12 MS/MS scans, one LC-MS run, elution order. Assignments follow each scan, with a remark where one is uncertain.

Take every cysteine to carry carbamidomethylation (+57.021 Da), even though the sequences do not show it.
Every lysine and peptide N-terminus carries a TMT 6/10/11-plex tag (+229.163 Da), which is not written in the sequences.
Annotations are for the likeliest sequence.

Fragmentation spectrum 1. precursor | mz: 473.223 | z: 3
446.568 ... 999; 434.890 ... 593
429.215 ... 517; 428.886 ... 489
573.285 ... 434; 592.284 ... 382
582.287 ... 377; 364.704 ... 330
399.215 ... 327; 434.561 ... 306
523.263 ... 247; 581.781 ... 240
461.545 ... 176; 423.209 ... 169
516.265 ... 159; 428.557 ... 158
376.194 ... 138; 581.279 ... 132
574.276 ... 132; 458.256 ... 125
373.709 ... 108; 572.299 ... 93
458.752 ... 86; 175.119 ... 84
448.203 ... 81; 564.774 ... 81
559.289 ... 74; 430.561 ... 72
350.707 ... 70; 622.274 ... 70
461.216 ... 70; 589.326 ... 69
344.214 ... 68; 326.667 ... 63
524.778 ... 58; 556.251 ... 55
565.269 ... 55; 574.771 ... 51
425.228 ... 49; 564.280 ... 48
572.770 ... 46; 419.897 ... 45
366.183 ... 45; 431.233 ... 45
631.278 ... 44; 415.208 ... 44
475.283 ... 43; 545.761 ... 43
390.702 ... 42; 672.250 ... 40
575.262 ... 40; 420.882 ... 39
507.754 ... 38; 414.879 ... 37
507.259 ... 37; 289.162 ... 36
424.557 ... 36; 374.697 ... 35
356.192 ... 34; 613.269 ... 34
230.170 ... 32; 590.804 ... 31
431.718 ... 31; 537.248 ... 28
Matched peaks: y(1)+ +R at 175.119 | y(2)+ +N at 289.162 | y(3)+ +S at 376.194 | y(4)+ +F at 523.263 | b(1)+ +N at 344.214 | b(2)+ +N at 458.256 | b(3)+ +N at 572.299 | b(4)++ +R at 364.704 | b(5)++ +S(+79.97) at 448.203 | b(8)++ +FSN at 622.274 | y(5)-H3PO4+ at 592.284 | y(5)-H2O+ at 672.250 | y(6)-H3PO4++ at 374.697 | y(7)-H3PO4++ at 431.718 | b(4)-NH3++ at 356.192 | b(5)-H3PO4++ at 399.215 | b(7)-H3PO4++ at 516.265 | b(7)-H2O++ at 556.251 | b(8)-H3PO4++ at 573.285 | b(8)-H2O++ at 613.269 | cleaved tag at 230.170
Best match: NNNRS(+79.97)FSNR (99%)

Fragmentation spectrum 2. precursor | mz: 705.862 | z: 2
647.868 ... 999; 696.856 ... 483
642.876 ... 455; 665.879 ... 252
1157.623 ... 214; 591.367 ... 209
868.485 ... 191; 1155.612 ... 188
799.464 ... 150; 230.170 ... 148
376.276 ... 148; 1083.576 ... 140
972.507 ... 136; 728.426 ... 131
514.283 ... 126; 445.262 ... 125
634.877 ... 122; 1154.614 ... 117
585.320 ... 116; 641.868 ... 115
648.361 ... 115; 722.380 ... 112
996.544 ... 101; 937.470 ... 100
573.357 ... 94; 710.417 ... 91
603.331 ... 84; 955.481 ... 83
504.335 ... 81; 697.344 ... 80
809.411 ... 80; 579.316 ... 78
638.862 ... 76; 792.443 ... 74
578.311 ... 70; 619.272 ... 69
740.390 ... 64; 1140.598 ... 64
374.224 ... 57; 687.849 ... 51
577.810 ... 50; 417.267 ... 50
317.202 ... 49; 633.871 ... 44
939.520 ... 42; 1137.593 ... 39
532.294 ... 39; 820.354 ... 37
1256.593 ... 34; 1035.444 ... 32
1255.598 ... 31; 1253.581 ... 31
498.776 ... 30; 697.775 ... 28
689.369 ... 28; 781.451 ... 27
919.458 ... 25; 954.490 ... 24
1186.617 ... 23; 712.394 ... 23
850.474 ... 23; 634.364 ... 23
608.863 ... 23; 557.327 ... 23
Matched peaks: y(1)+ +K at 376.276 | y(2)+ +Q at 504.335 | y(3)+ +S at 591.367 | y(4)+ +H at 728.426 | y(5)+ +A at 799.464 | b(1)+ +S at 317.202 | b(2)+ +G at 374.224 | b(3)+ +A at 445.262 | b(6)+ +S(+79.97)AH at 820.354 | b(8)+ +SQ at 1035.444 | y(3)-H2O+ at 573.357 | y(4)-H2O+ at 710.417 | y(5)-H2O+ at 781.451 | y(6)-H3PO4+ at 868.485 | y(7)-H3PO4+ at 939.520 | y(8)-H3PO4+ at 996.544 | y(8)-H3PO4++ at 498.776 | b(4)-H3PO4+ at 514.283 | b(5)-H3PO4+ at 585.320 | b(6)-H3PO4+ at 722.380 | b(7)-H3PO4+ at 809.411 | b(8)-H3PO4+ at 937.470 | a(3)+ at 417.267 | precursor-H2O++ at 696.856 | precursor-NH3++ at 697.344 | cleaved tag at 230.170
Best match: SGAS(+79.97)AHSQK (90%) or SGASAHS(+79.97)QK (5%)
Too few site-determining ions to place the modification firmly.

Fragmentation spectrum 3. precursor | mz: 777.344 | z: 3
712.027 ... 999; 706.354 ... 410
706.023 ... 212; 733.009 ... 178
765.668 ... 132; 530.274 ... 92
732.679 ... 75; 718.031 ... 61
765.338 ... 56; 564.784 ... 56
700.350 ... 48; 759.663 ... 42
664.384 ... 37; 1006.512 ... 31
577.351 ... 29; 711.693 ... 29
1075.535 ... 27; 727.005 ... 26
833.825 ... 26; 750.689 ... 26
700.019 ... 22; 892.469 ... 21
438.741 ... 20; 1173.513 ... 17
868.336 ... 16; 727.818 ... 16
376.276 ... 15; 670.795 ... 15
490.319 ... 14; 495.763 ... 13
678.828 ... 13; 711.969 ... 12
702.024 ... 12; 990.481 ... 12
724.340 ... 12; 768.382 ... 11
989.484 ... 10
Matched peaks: y(1)+ +K at 376.276 | y(2)+ +N at 490.319 | y(3)+ +S at 577.351 | y(4)+ +S at 664.384 | y(6)+ +NN at 892.469 | y(7)+ +N at 1006.512 | y(8)+ +S(+79.97) at 1173.513 | b(6)++ at 438.741 | b(7)++ +N at 495.763 | b(12)++ at 833.825 | y(7)-NH3+ at 989.484 | y(8)-H3PO4+ at 1075.535 | b(8)-H3PO4++ at 530.274 | b(10)-H3PO4++ at 670.795 | b(11)-H3PO4++ at 727.818 | b(13)-H2O++ at 868.336 | y(7)-NH3+ isotope at 990.481
Best match: TNTSSRNS(+79.97)S(+79.97)NNNSSNK (80%)

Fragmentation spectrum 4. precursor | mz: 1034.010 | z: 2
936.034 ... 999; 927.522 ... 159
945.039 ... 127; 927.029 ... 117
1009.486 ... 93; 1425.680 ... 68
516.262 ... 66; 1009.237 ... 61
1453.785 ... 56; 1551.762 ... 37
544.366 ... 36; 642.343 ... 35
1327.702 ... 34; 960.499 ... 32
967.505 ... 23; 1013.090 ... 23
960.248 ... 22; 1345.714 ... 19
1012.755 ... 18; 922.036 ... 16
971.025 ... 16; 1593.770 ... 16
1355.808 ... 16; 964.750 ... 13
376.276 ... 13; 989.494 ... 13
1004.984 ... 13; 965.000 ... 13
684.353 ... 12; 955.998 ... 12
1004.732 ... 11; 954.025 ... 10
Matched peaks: y(1)+ +K at 376.276 | y(3)+ +S(+79.97)V at 642.343 | y(9)+ at 1551.762 | b(3)+ +NGD at 516.262 | b(9)+ at 1425.680 | y(3)-H3PO4+ at 544.366 | y(9)-H3PO4+ at 1453.785 | b(5)-H3PO4+ at 684.353 | b(9)-H3PO4+ at 1327.702 | b(11)-H3PO4+ at 1593.770
Best match: NGDS(+79.97)VKNGDS(+79.97)VK (90%)

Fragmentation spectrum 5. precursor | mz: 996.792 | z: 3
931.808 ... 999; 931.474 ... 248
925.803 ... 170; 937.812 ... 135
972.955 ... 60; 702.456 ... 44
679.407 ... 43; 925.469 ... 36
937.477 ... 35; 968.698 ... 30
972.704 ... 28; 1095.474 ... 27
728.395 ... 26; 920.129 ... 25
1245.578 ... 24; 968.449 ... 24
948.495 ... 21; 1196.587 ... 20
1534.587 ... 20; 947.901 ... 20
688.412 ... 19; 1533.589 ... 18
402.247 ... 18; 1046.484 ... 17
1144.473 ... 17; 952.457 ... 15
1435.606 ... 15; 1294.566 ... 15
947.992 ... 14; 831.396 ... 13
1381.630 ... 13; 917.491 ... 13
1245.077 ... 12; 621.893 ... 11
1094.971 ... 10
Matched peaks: y(3)+ +NIR at 402.247 | y(7)+ at 831.396 | y(12)+ at 1533.589 | b(2)+ +KD at 702.456 | b(6)++ at 728.395 | b(9)++ +YEN at 931.474 | y(12)-H3PO4+ at 1435.606 | y(16)-H3PO4++ at 1094.971 | b(5)-H3PO4++ at 621.893 | b(6)-H3PO4++ at 679.407 | b(15)-H3PO4++ at 1245.077 | y(16)-H3PO4++ isotope at 1095.474 | b(15)-H3PO4++ isotope at 1245.578 | y(12)+ isotope at 1534.587
Best match: KDNKS(+79.97)DYENS(+79.97)EANEDNIR (90%)

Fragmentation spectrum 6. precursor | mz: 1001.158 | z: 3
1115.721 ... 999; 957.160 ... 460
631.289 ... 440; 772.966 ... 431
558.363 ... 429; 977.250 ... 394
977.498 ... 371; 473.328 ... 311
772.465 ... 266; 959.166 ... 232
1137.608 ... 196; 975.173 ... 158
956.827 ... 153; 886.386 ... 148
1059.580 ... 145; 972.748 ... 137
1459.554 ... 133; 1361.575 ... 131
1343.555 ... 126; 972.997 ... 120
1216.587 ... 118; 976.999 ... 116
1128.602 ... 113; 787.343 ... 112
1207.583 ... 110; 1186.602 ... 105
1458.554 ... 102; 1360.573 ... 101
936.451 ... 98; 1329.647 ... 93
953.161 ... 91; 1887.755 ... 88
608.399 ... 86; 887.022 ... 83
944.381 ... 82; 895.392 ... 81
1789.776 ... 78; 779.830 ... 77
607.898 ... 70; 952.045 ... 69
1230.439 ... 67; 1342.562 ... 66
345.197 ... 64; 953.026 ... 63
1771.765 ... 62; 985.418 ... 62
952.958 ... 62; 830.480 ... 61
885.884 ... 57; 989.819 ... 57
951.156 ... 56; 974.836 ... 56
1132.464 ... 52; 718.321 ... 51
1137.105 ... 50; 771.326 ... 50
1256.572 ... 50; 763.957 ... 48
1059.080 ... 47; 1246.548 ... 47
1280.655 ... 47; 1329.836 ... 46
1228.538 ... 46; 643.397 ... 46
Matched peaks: y(2)+ +PK at 473.328 | y(6)+ at 1115.721 | y(6)++ at 558.363 | y(7)++ +V at 607.898 | y(10)++ +NTN at 772.465 | y(15)++ at 1059.080 | b(1)+ +D at 345.197 | b(4)+ +GND at 631.289 | b(5)+ +S at 718.321 | b(9)+ at 1230.439 | b(11)+ +LD at 1458.554 | y(10)-NH3++ at 763.957 | y(17)-H3PO4++ at 1137.105 | b(6)-H3PO4+ at 787.343 | b(9)-H3PO4+ at 1132.464 | b(11)-H3PO4+ at 1360.573 | b(19)-NH3++ at 1256.572 | PTSK internal at 643.397 | y(7)++ isotope at 608.399 | y(10)++ isotope at 772.966 | b(11)-H3PO4+ isotope at 1361.575 | b(11)+ isotope at 1459.554
Best match: DGNDSS(+79.97)SEELDNTNVPTSKPK (75%) or DGNDSSS(+79.97)EELDNTNVPTSKPK (10%)
Too few site-determining ions to place the modification firmly.

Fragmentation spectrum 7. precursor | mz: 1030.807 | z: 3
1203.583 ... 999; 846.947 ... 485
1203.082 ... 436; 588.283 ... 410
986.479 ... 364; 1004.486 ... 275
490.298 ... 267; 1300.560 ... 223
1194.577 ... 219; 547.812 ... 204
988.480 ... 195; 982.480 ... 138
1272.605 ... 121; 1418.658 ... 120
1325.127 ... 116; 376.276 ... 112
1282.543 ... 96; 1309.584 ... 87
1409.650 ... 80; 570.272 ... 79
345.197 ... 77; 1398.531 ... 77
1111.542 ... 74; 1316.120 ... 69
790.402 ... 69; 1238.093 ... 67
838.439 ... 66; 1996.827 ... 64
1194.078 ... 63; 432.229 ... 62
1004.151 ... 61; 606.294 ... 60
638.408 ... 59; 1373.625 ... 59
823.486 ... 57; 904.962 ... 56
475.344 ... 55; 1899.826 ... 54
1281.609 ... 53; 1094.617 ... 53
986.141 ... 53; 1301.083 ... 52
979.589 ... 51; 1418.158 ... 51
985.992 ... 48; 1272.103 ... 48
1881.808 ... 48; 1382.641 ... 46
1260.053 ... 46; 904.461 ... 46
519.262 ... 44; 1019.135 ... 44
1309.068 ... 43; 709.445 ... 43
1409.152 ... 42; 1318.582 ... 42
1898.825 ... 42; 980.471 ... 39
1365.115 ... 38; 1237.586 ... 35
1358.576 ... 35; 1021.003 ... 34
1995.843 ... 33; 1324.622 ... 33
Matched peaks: y(1)+ +K at 376.276 | y(2)+ +V at 475.344 | y(3)+ +Y at 638.408 | y(4)+ +A at 709.445 | y(5)+ +N at 823.486 | y(6)+ +R at 979.589 | y(6)++ at 490.298 | y(7)+ +D at 1094.617 | y(7)++ at 547.812 | y(11)++ at 790.402 | y(12)++ +I at 846.947 | y(13)++ +D at 904.461 | y(14)++ +Y at 985.992 | y(18)++ at 1203.082 | y(21)++ +SSS(+79.97) at 1373.625 | b(1)+ +D at 345.197 | b(2)+ +S at 432.229 | b(3)+ +S at 519.262 | b(10)+ at 1398.531 | y(12)-NH3++ at 838.439 | y(15)-NH3++ at 1021.003 | y(18)-H2O++ at 1194.078 | y(18)-NH3++ at 1194.577 | y(19)-H3PO4++ at 1237.586 | y(21)-H3PO4++ at 1324.622 | b(4)-H3PO4+ at 588.283 | b(10)-H3PO4+ at 1300.560 | b(15)-H3PO4+ at 1898.825 | y(13)++ isotope at 904.962 | y(18)++ isotope at 1203.583 | y(19)-H3PO4++ isotope at 1238.093 | b(15)-H3PO4+ isotope at 1899.826
Best match: DSSS(+79.97)PSYSYDINQQDDRNAYVK (50%) or DSSSPS(+79.97)YSYDINQQDDRNAYVK (30%) or DSSSPSYS(+79.97)YDINQQDDRNAYVK (15%)
Too few site-determining ions to place the modification firmly.

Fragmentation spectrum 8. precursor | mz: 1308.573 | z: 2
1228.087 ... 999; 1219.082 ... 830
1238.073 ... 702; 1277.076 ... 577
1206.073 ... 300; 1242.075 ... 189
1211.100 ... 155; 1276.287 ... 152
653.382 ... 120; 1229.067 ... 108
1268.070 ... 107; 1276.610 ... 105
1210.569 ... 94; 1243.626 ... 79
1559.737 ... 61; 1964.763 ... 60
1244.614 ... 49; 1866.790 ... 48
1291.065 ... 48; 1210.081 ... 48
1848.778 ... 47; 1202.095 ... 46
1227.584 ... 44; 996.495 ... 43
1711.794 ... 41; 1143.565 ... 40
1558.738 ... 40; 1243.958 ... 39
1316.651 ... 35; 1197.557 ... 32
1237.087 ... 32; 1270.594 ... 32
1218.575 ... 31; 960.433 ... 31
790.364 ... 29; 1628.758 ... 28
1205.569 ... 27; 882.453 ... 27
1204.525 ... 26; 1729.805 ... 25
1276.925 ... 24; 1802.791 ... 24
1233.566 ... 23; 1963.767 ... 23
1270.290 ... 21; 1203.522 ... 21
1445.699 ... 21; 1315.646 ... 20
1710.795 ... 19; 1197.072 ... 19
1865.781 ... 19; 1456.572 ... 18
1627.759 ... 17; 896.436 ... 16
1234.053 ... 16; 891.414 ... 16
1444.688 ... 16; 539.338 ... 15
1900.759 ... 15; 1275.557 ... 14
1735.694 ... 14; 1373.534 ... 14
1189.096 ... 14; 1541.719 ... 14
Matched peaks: y(2)+ +YK at 539.338 | y(3)+ +N at 653.382 | y(5)+ +ND at 882.453 | y(6)+ +N at 996.495 | y(7)+ +F at 1143.565 | y(8)+ +T at 1244.614 | y(9)+ +A at 1315.646 | y(10)+ +E at 1444.688 | y(11)+ +N at 1558.738 | b(4)+ at 790.364 | b(5)+ +T at 891.414 | b(14)+ at 1963.767 | y(8)-NH3+ at 1227.584 | y(11)-NH3+ at 1541.719 | y(12)-H3PO4+ at 1627.759 | b(6)-H3PO4+ at 960.433 | b(8)-H3PO4+ at 1203.522 | b(14)-H3PO4+ at 1865.781 | b(8)-H3PO4+ isotope at 1204.525 | y(10)+ isotope at 1445.699 | y(11)+ isotope at 1559.737 | y(12)-H3PO4+ isotope at 1628.758
Best match: M(+15.99)YSYTS(+79.97)NEATFNNDNYK (90%)

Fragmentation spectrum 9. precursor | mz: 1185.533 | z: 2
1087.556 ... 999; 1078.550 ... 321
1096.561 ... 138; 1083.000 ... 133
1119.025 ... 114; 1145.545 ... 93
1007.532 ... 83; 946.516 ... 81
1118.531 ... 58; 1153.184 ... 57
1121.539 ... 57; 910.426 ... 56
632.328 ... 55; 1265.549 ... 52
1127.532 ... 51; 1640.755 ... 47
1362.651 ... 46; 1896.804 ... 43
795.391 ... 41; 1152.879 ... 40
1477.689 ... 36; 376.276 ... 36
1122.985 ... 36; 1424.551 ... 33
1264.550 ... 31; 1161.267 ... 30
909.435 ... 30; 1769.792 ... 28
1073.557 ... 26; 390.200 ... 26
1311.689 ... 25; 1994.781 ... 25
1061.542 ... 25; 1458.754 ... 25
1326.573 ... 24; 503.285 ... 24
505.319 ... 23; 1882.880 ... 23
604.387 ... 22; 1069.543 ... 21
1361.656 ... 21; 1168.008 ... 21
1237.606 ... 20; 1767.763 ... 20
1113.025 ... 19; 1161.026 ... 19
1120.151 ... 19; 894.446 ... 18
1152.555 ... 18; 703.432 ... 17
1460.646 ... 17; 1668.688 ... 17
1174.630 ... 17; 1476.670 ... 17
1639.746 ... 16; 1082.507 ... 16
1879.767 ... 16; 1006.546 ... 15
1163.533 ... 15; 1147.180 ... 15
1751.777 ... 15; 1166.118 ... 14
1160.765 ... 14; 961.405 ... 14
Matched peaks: y(1)+ +K at 376.276 | y(4)+ +NVN at 703.432 | y(6)+ +NE at 946.516 | y(7)+ +D at 1061.542 | y(8)+ +L at 1174.630 | y(9)+ +H at 1311.689 | y(10)+ +F at 1458.754 | b(9)+ at 1424.551 | b(14)+ at 1994.781 | b(6)-H3PO4+ at 961.405 | b(9)-H3PO4+ at 1326.573 | b(14)-H3PO4+ at 1896.804
Best match: S(+79.97)S(+79.97)FNSFHLDNENVNK (35%) or S(+79.97)SFNS(+79.97)FHLDNENVNK (35%) or SS(+79.97)FNS(+79.97)FHLDNENVNK (20%)
Too few site-determining ions to place the modification firmly.

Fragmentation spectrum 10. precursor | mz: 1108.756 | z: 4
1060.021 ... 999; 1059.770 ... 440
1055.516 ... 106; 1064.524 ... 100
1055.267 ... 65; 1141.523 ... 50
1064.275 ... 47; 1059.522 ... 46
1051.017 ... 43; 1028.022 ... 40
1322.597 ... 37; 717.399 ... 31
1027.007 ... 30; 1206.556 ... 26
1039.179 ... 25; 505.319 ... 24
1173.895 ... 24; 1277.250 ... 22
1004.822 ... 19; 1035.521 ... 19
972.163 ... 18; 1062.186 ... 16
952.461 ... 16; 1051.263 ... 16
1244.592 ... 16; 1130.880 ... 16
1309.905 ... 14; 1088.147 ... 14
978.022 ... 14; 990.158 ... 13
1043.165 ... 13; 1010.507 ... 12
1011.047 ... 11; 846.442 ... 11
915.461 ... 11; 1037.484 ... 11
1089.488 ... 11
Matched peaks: y(2)+ +EK at 505.319 | y(4)+ +PD at 717.399 | y(5)+ +E at 846.442 | y(19)+++ at 1037.484 | b(9)+ at 1322.597 | b(15)++ at 1141.523 | b(26)+++ at 1309.905 | y(6)-H3PO4+ at 915.461 | y(13)-H3PO4++ at 1027.007 | y(16)-H3PO4++ at 1206.556
Best match: FENITEEDDKENEDDS(+79.97)KEIFSHS(+79.97)EPDEK (40%) or FENITEEDDKENEDDSKEIFS(+79.97)HS(+79.97)EPDEK (35%) or FENITEEDDKENEDDS(+79.97)KEIFS(+79.97)HSEPDEK (15%)
Too few site-determining ions to place the modification firmly.

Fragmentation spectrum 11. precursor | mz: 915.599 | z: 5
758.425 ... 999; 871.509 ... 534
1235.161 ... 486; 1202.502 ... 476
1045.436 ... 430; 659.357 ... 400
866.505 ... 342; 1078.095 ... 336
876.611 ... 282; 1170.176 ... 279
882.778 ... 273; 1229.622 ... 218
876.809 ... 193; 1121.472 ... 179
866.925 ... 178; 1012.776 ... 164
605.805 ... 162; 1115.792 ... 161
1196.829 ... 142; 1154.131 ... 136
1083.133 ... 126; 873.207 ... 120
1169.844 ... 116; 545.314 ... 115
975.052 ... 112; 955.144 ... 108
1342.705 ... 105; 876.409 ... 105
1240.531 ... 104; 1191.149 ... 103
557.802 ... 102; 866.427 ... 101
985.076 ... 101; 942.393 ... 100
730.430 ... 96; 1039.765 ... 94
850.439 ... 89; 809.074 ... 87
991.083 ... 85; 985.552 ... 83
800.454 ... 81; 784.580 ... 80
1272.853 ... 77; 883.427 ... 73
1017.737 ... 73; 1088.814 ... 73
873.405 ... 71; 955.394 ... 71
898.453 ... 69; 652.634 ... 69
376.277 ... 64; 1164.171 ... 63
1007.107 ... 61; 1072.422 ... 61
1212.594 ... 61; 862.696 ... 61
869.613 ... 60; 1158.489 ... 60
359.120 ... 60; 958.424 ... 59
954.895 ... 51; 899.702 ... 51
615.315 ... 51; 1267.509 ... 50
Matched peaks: y(9)++ at 605.805 | y(24)+++ at 1078.095 | y(25)+++ +I at 1115.792 | y(26)+++ +D at 1154.131 | y(28)+++ +NE at 1235.161 | y(29)+++ +I at 1272.853 | b(3)+ +SLD at 545.314 | b(4)+ +N at 659.357 | b(5)+ +V at 758.425 | b(6)+ +I at 871.509 | b(7)+ +N at 985.552 | b(9)+ +ED at 1229.622 | b(10)+ +I at 1342.705 | b(23)+++ at 1045.436 | b(27)+++ at 1202.502 | b(9)-NH3+ at 1212.594 | a(5)+ at 730.430 | NED internal at 359.120
Best match: SLDNVINEDIYEQQNS(+79.97)HETET(+79.97)ERDDLQTMQDYRR (30%) or SLDNVINEDIYEQQNS(+79.97)HET(+79.97)ETERDDLQTMQDYRR (30%) or SLDNVINEDIYEQQNSHET(+79.97)ET(+79.97)ERDDLQTMQDYRR (10%) or SLDNVINEDIY(+79.97)EQQNS(+79.97)HETETERDDLQTMQDYRR (5%)
Too few site-determining ions to place the modification firmly.

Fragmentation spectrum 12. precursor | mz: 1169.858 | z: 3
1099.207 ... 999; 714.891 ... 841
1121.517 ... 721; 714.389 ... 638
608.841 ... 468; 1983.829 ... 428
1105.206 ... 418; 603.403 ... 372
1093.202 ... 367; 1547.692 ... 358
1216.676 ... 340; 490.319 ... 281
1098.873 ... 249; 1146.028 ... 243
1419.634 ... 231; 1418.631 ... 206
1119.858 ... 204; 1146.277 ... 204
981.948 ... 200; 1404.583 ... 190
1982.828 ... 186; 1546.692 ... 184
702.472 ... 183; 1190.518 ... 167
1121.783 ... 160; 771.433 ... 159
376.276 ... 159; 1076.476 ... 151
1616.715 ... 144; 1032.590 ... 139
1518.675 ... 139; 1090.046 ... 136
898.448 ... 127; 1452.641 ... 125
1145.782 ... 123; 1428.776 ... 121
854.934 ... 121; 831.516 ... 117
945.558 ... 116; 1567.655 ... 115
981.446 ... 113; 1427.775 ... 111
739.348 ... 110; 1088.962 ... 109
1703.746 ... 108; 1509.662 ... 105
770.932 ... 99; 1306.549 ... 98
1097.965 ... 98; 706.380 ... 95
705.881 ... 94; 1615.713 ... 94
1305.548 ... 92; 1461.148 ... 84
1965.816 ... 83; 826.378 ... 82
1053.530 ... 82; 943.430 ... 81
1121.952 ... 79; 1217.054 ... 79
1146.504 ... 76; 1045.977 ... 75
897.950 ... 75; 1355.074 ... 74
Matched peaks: y(1)+ +K at 376.276 | y(2)+ +N at 490.319 | y(3)+ +L at 603.403 | y(4)+ +V at 702.472 | y(5)+ +E at 831.516 | y(6)+ +N at 945.558 | y(7)+ +S at 1032.590 | y(9)+ +PS at 1216.676 | y(9)++ at 608.841 | y(11)+ +PN at 1427.775 | y(11)++ at 714.389 | y(12)++ +L at 770.932 | y(15)++ +SS(+79.97)S(+79.97) at 981.446 | b(5)+ at 739.348 | b(6)+ +S at 826.378 | b(8)+ +SY at 1076.476 | b(9)+ +N at 1190.518 | b(10)+ +D at 1305.548 | b(11)+ +L at 1418.631 | b(12)+ +Q at 1546.692 | y(11)-NH3++ at 705.881 | b(13)-H2O+ at 1615.713 | b(16)-H3PO4+ at 1982.828 | y(11)-NH3++ isotope at 706.380 | y(11)++ isotope at 714.891 | y(12)++ isotope at 771.433 | y(15)++ isotope at 981.948 | b(10)+ isotope at 1306.549 | b(11)+ isotope at 1419.634 | y(11)+ isotope at 1428.776 | b(13)-H2O+ isotope at 1616.715 | b(16)-H3PO4+ isotope at 1983.829
Best match: SSGYDSSYNDLQSS(+79.97)S(+79.97)LPNPSSNEVLNK (35%) or SSGYDSSYNDLQS(+79.97)SS(+79.97)LPNPSSNEVLNK (30%) or SSGYDSSYNDLQS(+79.97)S(+79.97)SLPNPSSNEVLNK (30%)
Too few site-determining ions to place the modification firmly.

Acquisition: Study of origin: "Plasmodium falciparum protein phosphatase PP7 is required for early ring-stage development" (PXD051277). The material is from Plasmodium falciparum 3D7. Recorded for this sample: strain: 3D7 DiCre PP7-HA:loxP; material: schizonts (saponin-lysed parasite pellet); medium: RPMI 1640 with Albumax II in human erythrocytes; extract: SMOAC phosphopeptide enrichment, basic reversed-phase fractionation; tmt channels: vehicle (DMSO) vs rapamycin-induced PP7 disruption, 5 each; fraction: fraction 4. Cleavage enzyme: trypsin. Instrument used: Orbitrap Eclipse. Fragmentation used: CID.